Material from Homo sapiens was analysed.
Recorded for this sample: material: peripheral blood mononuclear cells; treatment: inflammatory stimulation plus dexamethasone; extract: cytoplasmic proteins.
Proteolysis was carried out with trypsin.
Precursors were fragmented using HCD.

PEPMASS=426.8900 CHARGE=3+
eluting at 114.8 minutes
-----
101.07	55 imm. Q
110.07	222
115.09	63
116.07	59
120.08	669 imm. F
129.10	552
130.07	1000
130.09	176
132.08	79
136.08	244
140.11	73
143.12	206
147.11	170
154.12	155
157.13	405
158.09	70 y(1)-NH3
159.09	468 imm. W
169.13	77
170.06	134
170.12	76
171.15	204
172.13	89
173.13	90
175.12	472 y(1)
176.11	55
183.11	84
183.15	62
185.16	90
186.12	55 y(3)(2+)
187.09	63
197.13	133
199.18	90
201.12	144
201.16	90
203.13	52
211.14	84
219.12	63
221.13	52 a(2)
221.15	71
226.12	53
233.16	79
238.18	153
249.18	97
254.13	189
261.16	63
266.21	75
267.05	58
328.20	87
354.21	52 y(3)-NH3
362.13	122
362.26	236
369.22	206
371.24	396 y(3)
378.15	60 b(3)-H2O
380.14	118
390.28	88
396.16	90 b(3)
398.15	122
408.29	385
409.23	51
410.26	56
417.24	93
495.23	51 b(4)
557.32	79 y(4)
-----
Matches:
- FTM(ox)VQVWPVR | 90%
Modifications: oxidation on M3
Molecular formula: C60H91N15O14S
Mass error: -8.5 ppm
Intensity explained: 26%
Precursor neutral mass: 1277.648 Da